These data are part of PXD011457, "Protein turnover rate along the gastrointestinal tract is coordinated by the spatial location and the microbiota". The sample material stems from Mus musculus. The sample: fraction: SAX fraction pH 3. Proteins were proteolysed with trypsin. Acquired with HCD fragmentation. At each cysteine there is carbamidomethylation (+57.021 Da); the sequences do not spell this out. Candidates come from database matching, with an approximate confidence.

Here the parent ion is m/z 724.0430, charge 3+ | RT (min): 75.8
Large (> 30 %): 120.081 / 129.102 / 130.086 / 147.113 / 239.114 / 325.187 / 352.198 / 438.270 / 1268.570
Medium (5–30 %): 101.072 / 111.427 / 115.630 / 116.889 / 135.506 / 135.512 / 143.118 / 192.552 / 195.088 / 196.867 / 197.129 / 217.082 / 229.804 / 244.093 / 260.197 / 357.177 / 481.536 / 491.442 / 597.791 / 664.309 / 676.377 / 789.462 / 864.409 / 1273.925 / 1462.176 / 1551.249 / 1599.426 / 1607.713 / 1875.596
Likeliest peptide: THLPVQLLPSSFWKNDCK (probable)
Modified residues: only the fixed ones
Formula: C99H152N26O27S
Calculated mass: 2169.1041 Da
Precursor error: +1.4 ppm
Protein match: Sulfotransferase 1 family member D1 (Sult1d1, Q3UZZ6)
Protein positions: 107-124
Organism: Mus musculus
Neutral mass: 2169.107 Da
Ion assignments: imm(Q) = 101.072; imm(F) = 120.081; y1-H2O = 129.102; y1-NH3 = 130.086; y1 = 147.113; internal PV = 197.129; b2 = 239.114; internal PVQ = 325.187; b3 = 352.198; internal LPVQ = 438.270; y5 = 664.309; b6 = 676.377; b7 = 789.462; y10 = 1268.570